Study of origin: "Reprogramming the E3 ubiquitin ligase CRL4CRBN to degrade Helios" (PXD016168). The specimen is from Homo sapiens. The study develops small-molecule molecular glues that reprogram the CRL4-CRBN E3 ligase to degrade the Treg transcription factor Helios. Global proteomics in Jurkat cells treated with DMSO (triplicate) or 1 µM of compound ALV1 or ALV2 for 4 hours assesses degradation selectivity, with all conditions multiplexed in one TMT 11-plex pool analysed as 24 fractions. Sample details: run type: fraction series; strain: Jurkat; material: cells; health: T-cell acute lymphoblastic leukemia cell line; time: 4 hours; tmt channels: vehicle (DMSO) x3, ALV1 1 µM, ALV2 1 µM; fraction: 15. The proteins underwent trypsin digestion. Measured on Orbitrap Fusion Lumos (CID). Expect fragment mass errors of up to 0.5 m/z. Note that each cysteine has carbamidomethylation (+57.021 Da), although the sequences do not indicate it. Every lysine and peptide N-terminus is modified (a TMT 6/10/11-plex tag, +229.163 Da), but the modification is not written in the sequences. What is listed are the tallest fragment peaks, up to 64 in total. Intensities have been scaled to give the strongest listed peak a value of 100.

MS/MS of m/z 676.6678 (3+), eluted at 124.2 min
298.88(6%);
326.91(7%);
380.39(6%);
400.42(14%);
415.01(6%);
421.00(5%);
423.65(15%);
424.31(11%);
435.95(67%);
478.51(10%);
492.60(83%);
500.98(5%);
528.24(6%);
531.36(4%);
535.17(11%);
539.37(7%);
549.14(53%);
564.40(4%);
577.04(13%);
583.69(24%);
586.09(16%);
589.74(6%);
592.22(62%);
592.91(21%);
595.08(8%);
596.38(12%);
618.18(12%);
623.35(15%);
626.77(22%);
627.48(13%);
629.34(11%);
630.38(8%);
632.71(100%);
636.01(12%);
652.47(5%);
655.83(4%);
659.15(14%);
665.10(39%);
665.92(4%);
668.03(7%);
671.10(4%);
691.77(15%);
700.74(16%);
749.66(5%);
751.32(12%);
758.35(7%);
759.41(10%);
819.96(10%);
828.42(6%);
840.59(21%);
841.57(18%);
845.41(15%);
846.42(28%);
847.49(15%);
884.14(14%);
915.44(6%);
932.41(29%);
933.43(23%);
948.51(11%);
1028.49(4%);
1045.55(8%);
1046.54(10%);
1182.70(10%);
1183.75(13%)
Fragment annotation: [(528.24, "y4"), (629.34, "y5 +T"), (758.35, "y6 +E"), (845.41, "y7 +S"), (932.41, "y8 +S"), (1045.55, "y9 +L"), (539.37, "b3 +GDH"), (652.47, "b4 +L"), (326.91, "b4(2+)"), (400.42, "b5(2+) +F"), (435.95, "b6(2+) +A"), (492.60, "b7(2+) +L"), (549.14, "b8(2+) +L"), (1183.75, "b9 +S"), (592.22, "b9(2+)"), (636.01, "b10(2+) +S"), (700.74, "b11(2+) +E"), (751.32, "b12(2+) +T"), (632.71, "b15(3+) +HQE"), (828.42, "y7-NH3"), (915.44, "y8-NH3"), (1028.49, "y9-NH3")]
Possible sequences:
  GDHLFALLSSETHQED (very strong, 99%)
Modifications: only the fixed ones | Error: +0.8 ppm | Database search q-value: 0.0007 | From protein: Helicase MOV-10 (MOV10, Q9HCE1) | Location: 394-409 | Species: Homo sapiens | Specificity: one end was not made by the enzyme